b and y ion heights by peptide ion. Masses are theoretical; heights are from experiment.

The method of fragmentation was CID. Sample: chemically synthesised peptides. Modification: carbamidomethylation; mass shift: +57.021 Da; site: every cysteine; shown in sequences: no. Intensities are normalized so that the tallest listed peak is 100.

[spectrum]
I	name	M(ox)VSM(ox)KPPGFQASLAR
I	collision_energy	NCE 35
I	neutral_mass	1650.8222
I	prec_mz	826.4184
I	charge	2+
#Peak m/z;Height;annotation
246.1561;1;y2
247.1111;1;b2
334.1431;1;b3
359.2401;1;y3
396.7218;1;y7^2
402.1931;1;b7^2
425.2325;2;y8^2
446.2722;1;y4
473.7589;1;y9^2
481.1785;5;b4
504.2381;1;b9^2
517.3093;2;y5
522.2853;6;y10^2
568.2674;1;b10^2
586.3328;2;y11^2
603.7859;1;b11^2
609.2735;8;b5
645.3679;3;y6
647.3019;1;b12^2
659.8505;2;y12^2
703.3665;9;y13^2
703.8440;9;b13^2
706.3262;1;b6
739.3625;1;b14^2
752.9007;2;y14^2
792.4363;1;y7
803.3790;1;b7
849.4577;2;y8
860.4005;1;b8
946.5105;7;y9
1007.4689;1;b9
1043.5632;100;y10
1135.5275;1;b10
1171.6582;5;y11
1206.5646;1;b11
1293.5966;1;b12
1318.6936;1;y12
1405.7256;2;y13
1406.6807;1;b13
1477.7178;1;b14
1504.7941;1;y14

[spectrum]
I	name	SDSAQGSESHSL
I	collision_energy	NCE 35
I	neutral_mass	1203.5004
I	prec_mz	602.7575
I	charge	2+
#Peak m/z;Height;annotation
203.0663;5;b2
219.1339;4;y2
290.0983;8;b3
356.1928;6;y3
361.1354;11;b4
422.6934;8;y8^2
443.2249;19;y4
458.2120;3;y9^2
489.1940;34;b5
493.6941;4;b10^2
501.7280;29;y10^2
537.2101;13;b11^2
546.2155;8;b6
559.2415;2;y11^2
572.2675;20;y5
633.2474;7;b7
659.2995;17;y6
716.3210;100;y7
762.2900;7;b8
844.3795;40;y8
849.3221;2;b9
915.4166;10;y9
986.3810;4;b10
1002.4487;9;y10
1073.4130;1;b11
1117.4756;1;y11

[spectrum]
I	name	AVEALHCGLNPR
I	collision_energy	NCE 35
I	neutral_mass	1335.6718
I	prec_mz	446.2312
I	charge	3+
#Peak m/z;Height;annotation
136.5895;1;y2^2
171.1128;14;b2
175.1190;1;y1
193.6110;1;y3^2
250.1530;1;y4^2
272.1717;1;y2
278.6637;1;y5^2
300.1554;2;b3
311.1714;1;b6^2
358.6790;1;y6^2
371.1925;2;b4
386.2146;3;y3
391.1867;1;b7^2
427.2085;5;y7^2
476.2395;1;b9^2
483.7505;7;y8^2
484.2766;4;b5
499.2987;1;y4
519.2691;14;y9^2
533.2609;1;b10^2
556.3202;1;y5
583.7904;100;y10^2
621.3355;1;b6
633.3246;1;y11^2
716.3508;1;y6
781.3661;1;b7
838.3876;1;b8
853.4097;1;y7
951.4717;1;b9
1065.5146;1;b10

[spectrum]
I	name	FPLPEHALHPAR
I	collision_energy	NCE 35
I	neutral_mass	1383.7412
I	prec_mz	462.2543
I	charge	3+
#Peak m/z;Height;annotation
172.1080;1;y3^2
175.1190;5;y1
240.6375;5;y4^2
245.1284;20;b2
246.1561;3;y2
332.6981;3;y6^2
343.2088;29;y3
358.2125;11;b3
361.1870;7;b6^2
396.7056;7;b7^2
401.2275;15;y7^2
453.2476;15;b8^2
455.2653;2;b4
465.7488;1;y8^2
480.2677;11;y4
514.2752;100;y9^2
521.7771;15;b9^2
570.8173;86;y10^2
593.3518;11;y5
605.8220;3;b11^2
619.3436;43;y11^2
664.3889;4;y6
721.3668;2;b6
792.4039;1;b7
801.4478;2;y7
905.4880;3;b8
1027.5432;1;y9
1042.5469;1;b9

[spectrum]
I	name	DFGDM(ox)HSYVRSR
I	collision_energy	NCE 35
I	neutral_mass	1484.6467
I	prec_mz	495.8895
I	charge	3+
#Peak m/z;Height;annotation
175.1190;5;y1
259.1639;1;y4^2
262.1510;1;y2
263.1026;10;b2
320.1241;2;b3
340.6956;2;y5^2
360.1263;1;b6^2
384.2116;6;y6^2
403.6423;1;b7^2
418.2521;1;y3
435.1510;3;b4
452.7410;8;y7^2
517.3205;1;y4
526.2587;14;y8^2
534.7082;1;b9^2
583.7722;14;y9^2
612.2830;100;y10^2
612.7587;67;b10^2
685.8171;1;y11^2
719.2454;1;b6
767.4158;1;y6
806.2774;1;b7
904.4748;1;y7
1068.4092;1;b9

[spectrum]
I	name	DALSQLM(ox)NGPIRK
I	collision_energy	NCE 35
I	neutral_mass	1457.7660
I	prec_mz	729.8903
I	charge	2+
#Peak m/z;Height;annotation
300.1554;3;b3
303.2139;36;y2
387.1874;4;b4
416.2289;100;y7^2
416.2980;100;y3
472.7709;2;y8^2
513.3508;7;y4
515.2460;3;b5
536.8002;4;y9^2
570.3722;20;y5
580.3162;24;y10^2
628.3301;7;b6
636.8583;12;y11^2
656.8375;6;b12^2
672.3768;41;y12^2
684.4152;11;y6
775.3655;3;b7
831.4506;11;y7
889.4084;3;b8
944.5346;12;y8
946.4299;3;b9
1043.4827;1;b10
1072.5931;5;y9
1156.5667;3;b11
1159.6252;9;y10
1272.7092;1;y11
1312.6678;5;b12